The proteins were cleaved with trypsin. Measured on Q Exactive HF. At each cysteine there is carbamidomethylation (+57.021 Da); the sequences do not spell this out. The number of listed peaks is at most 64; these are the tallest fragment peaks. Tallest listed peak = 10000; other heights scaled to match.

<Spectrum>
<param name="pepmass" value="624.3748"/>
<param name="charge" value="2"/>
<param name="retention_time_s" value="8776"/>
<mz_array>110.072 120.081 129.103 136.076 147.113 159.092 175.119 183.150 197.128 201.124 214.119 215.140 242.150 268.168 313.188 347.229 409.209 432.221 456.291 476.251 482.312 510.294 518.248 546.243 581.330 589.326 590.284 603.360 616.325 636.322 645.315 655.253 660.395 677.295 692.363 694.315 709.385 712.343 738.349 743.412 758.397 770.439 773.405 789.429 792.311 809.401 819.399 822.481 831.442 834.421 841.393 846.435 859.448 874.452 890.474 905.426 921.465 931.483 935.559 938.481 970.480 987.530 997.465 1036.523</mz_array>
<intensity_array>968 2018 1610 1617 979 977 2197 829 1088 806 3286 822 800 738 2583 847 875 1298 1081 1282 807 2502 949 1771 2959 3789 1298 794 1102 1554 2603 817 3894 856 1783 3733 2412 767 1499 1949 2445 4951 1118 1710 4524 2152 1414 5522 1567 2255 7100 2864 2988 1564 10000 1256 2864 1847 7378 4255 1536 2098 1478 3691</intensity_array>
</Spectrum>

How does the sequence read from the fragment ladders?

Taking the precursor at m/z 624.3748 with its charge of 2+, we get a neutral mass of 1246.735 Da.

y series (read from the C-terminus; start 19.018, water plus a proton):
y1 147.113: +128.095 = K
y3 347.229: +200.116 = possibly L/I + S, or T + V (order not shown)
y4 510.294: +163.065 = Y
y5 581.330: +71.036 = A
y6 709.385: +128.055 = Q
y7 822.481: +113.096 = L/I
y8 935.559: +113.078 = L/I
What remains between the final y ion and the whole peptide (MH+)? 312.18 = a mass that would fit R + R

The b ions, taken from the N-terminus, build up from a proton (1.007):
b2 214.119: +213.112 = possibly G + R, or N + V (order not shown)
b3 313.188: +99.069 = V

Together the steps give <gap 213.112>VLLQAY<gap 200.116>K, with each open stretch written as its mass. Each L may be isoleucine.

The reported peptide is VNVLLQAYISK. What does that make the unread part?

Gap 213.112 -> VN (213.111)
Gap 200.116 -> IS (200.116)
Its calculated mass is 1246.729 Da, and the precursor gives 1246.735.

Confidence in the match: almost certain, 99%
Peak assignments: y(1)-H2O = 129.103 | Imm-Y = 136.076 | y(1) = 147.113 | b(2) = 214.119 | b(3) = 313.188 | y(3) = 347.229 | LQAY internal = 476.251 | y(4) = 510.294 | y(5) = 581.330 | y(6)-NH3 = 692.363 | y(6) = 709.385 | y(7) = 822.481 | y(8) = 935.559
Likely interfering peptide: KLVAETQPITEGFPALR, 3+, precursor 624.02. Ions: y(1) = 175.119 | y(4) = 456.291 | y(5) = 603.360 | b(7) = 770.439 | y(7) = 789.429 | y(8) = 890.474